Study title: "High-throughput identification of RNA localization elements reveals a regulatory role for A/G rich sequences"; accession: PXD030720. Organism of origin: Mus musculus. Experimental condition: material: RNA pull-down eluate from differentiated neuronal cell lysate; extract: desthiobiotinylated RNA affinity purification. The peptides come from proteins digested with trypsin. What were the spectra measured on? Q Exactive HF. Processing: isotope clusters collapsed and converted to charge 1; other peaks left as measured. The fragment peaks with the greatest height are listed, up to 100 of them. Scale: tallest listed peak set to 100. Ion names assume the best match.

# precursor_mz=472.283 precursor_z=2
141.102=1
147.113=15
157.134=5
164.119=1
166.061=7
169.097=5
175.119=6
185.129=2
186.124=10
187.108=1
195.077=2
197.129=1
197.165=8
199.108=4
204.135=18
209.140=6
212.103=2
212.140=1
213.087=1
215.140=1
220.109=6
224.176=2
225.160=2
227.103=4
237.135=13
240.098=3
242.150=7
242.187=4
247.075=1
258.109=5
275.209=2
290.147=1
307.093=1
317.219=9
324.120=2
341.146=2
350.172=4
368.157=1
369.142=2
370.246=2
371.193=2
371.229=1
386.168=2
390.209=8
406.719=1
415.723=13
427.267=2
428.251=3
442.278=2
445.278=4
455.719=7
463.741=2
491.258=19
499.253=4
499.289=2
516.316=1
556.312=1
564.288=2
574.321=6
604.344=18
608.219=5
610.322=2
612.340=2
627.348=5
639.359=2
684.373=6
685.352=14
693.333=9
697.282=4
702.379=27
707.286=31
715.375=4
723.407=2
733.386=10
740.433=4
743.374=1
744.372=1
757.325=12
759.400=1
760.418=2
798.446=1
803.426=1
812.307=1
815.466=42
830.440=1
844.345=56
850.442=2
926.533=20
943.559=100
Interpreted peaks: {"147.113": "y_1", "186.124": "y_2-H2O", "187.108": "y_2-NH3", "204.135": "y_2", "224.176": "b_2-H2O", "225.160": "b_2-NH3", "242.187": "b_2", "317.219": "y_3", "368.157": "QEQ-H2O internal", "370.246": "b_3", "371.193": "LQE internal", "386.168": "QEQ internal", "427.267": "y_4-H2O", "428.251": "y_4-NH3", "445.278": "y_4", "499.253": "LQEQ internal", "499.289": "b_4", "556.312": "y_5-H2O", "574.321": "y_5", "610.322": "b_5-NH3", "627.348": "b_5", "684.373": "y_6-H2O", "685.352": "y_6-NH3", "702.379": "y_6", "723.407": "b_6-NH3", "740.433": "b_6", "815.466": "y_7", "943.559": "precursor"}
Matches:
- KLQEQLGK	99%
Mods: none; Molecular formula: C41H74N12O13; Monoisotopic mass: 942.5498 Da; Cleavages seen: 7 of 7; Taxon: Mus musculus; Neutral mass: 942.551 Da